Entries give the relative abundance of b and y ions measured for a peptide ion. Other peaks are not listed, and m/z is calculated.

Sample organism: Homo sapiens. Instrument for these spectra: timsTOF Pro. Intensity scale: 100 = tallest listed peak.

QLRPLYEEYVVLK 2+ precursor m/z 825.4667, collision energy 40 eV
<pre>
260.197 | 100 = y2
359.265 | 97 = y3
398.251 | 42 = b3
621.397 | 43 = y5
771.451 | 99 = b6
900.494 | 9 = b7
1029.536 | 40 = b8
1192.600 | 66 = b9
1291.668 | 45 = b10
1390.737 | 41 = b11
1503.821 | 87 = b12
</pre>

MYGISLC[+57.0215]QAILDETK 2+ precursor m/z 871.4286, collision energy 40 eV
<pre>
248.160 | 26 = y2
295.111 | 32 = b2
352.133 | 79 = b3
377.203 | 24 = y3
465.217 | 21 = b4
492.230 | 62 = y4
552.249 | 55 = b5
605.314 | 48 = y5
665.333 | 19 = b6
718.398 | 100 = y6
789.435 | 23 = y7
917.494 | 42 = y8
953.422 | 11 = b8
1024.459 | 12 = b9
1077.525 | 50 = y9
1137.543 | 52 = b10
1190.609 | 60 = y10
1250.627 | 12 = b11
1277.641 | 50 = y11
1365.654 | 8 = b12
1390.725 | 19 = y12
1447.746 | 21 = y13
1494.697 | 8 = b13
1610.809 | 19 = y14
</pre>

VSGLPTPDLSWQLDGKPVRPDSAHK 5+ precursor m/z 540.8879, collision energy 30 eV
<pre>
279.138 | 43 = y5^2
555.314 | 37 = b6
567.823 | 56 = y10^2
654.321 | 30 = y6
710.389 | 100 = y13^2
774.418 | 61 = y14^2
847.941 | 44 = b16^2
867.458 | 57 = y15^2
1006.543 | 27 = y9
1419.770 | 22 = y13
</pre>

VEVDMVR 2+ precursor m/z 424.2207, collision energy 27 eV
<pre>
405.228 | 44 = y3
443.214 | 36 = b4
520.255 | 74 = y4
619.323 | 100 = y5
748.366 | 96 = y6
</pre>

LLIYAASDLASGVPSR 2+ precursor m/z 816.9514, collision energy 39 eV
<pre>
227.175 | 68 = b2
262.151 | 100 = y2
340.259 | 80 = b3
359.204 | 46 = y3
458.272 | 34 = y4
503.323 | 64 = b4
515.294 | 59 = y5
602.326 | 45 = y6
1130.580 | 38 = y12
1175.631 | 41 = b12
1293.643 | 41 = y13
</pre>

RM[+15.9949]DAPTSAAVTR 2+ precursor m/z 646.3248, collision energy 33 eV
<pre>
419.171 | 100 = b3
446.272 | 53 = y4
587.261 | 54 = b5
802.442 | 44 = y8
873.479 | 56 = y9
1135.541 | 26 = y11
</pre>

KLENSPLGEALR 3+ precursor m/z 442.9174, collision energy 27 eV
<pre>
288.203 | 13 = y2
359.240 | 14 = y3
485.272 | 18 = b4
488.283 | 8 = y4
545.304 | 100 = y5
572.304 | 19 = b5
658.388 | 56 = y6
669.357 | 12 = b6
755.441 | 9 = y7
842.473 | 14 = y8
</pre>

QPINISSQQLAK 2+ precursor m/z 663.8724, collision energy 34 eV
<pre>
587.351 | 67 = y5
653.362 | 100 = b6
674.383 | 74 = y6
761.415 | 78 = y7
868.452 | 66 = b8
988.542 | 10 = y9
996.511 | 50 = b9
</pre>

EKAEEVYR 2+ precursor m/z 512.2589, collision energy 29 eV
<pre>
258.145 | 75 = b2
437.251 | 60 = y3
566.293 | 56 = y4
695.336 | 65 = y5
766.373 | 100 = y6
849.399 | 35 = b7
</pre>

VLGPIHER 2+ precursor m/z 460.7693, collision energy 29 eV
<pre>
270.181 | 21 = b3
304.162 | 25 = y2
441.220 | 19 = y3
554.305 | 48 = y4
617.377 | 14 = b6
651.357 | 49 = y5
708.379 | 100 = y6
821.463 | 16 = y7
</pre>

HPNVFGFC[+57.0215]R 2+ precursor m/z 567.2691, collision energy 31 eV
<pre>
335.150 | 36 = y2
482.218 | 54 = y3
539.240 | 56 = y4
686.308 | 100 = y5
785.376 | 67 = y6
899.419 | 44 = y7
959.419 | 46 = b8
996.472 | 54 = y8
</pre>

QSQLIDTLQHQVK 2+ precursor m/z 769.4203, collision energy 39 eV
<pre>
344.156 | 43 = b3
511.299 | 52 = y4
570.325 | 44 = b5
639.357 | 100 = y5
752.441 | 34 = y6
786.399 | 53 = b7
853.489 | 14 = y7
968.516 | 41 = y8
1081.600 | 80 = y9
1194.684 | 28 = y10
1292.659 | 35 = b11
1409.775 | 34 = y12
</pre>

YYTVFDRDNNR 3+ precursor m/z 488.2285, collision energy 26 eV
<pre>
289.162 | 30 = y2
337.670 | 36 = y5^2
403.205 | 36 = y3
468.718 | 46 = y7^2
518.232 | 17 = y4
518.252 | 25 = y8^2
568.776 | 100 = y9^2
650.307 | 46 = y10^2
674.318 | 15 = b5
936.428 | 25 = y7
</pre>

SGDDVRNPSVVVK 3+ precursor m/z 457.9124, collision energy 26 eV
<pre>
345.250 | 28 = y3
444.318 | 66 = y4
499.311 | 81 = y9^2
531.350 | 55 = y5
556.825 | 48 = y10^2
630.284 | 54 = b6
642.849 | 100 = y12^2
742.446 | 19 = y7
744.327 | 19 = b7
841.380 | 69 = b8
1027.480 | 15 = b10
1126.549 | 27 = b11
</pre>